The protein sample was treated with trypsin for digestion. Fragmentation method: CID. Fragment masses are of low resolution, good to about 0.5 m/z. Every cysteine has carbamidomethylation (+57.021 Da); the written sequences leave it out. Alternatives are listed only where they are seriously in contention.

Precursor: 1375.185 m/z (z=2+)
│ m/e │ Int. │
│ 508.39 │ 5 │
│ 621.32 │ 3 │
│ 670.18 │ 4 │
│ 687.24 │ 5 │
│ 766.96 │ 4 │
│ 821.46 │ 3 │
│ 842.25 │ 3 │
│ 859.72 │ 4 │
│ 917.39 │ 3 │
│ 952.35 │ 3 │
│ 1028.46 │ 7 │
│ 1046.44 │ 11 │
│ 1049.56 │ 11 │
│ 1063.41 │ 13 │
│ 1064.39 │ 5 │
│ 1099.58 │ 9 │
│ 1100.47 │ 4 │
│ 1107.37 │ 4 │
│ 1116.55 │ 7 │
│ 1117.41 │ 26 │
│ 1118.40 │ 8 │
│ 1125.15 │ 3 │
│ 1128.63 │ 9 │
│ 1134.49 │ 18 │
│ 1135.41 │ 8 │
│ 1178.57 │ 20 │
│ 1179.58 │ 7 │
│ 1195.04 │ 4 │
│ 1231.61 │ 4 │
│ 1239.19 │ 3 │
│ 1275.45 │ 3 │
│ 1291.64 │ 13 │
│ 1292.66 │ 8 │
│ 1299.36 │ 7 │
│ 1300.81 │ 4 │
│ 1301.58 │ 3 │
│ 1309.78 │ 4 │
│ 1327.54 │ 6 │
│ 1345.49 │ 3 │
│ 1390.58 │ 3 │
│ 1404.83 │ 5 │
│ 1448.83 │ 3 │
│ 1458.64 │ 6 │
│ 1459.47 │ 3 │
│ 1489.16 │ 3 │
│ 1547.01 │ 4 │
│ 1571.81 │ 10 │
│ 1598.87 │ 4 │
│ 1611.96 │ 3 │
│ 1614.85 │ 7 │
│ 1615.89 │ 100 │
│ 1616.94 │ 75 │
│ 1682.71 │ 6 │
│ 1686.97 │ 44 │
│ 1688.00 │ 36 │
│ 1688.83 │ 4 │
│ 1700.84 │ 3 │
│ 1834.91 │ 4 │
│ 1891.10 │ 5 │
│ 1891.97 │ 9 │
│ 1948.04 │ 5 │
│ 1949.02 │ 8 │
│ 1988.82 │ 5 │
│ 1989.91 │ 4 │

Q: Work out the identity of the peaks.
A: 508.39 y4, 621.32 y5 +L, 821.46 y7 +EA, 1049.56 y9 +NN, 1178.57 y10 +E, 1291.64 y11 +L, 1404.83 y12 +I, 1615.89 y14 +PN, 1686.97 y15 +A, 1891.10 y17 +GF, 1948.04 y18 +G, 1125.15 y21 2+ +GDE, 1063.41 b11, 1134.49 b12 +A, 1345.49 b14 +PN, 1458.64 b15 +I, 1571.81 b16 +L, 1700.84 b17 +E, 1598.87 y14-NH3, 842.25 b9-NH3, 1046.44 b11-NH3, 1117.41 b12-NH3, 1327.54 b14-H2O, 1682.71 b17-H2O, 1064.39 b11 M+1, 1118.40 b12-NH3 M+1, 1135.41 b12 M+1, 1179.58 y10 M+1, 1292.66 y11 M+1, 1459.47 b15 M+1, 1616.94 y14 M+1, 1688.00 y15 M+1, 1949.02 y18 M+1

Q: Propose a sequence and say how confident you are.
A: DATNVGDEGGFAPNILENNEALELLK[+6.0201] [very strong]

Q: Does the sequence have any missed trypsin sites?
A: No missed cleavages.

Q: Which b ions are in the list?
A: b11, b12, b14, b15, b16 and b17.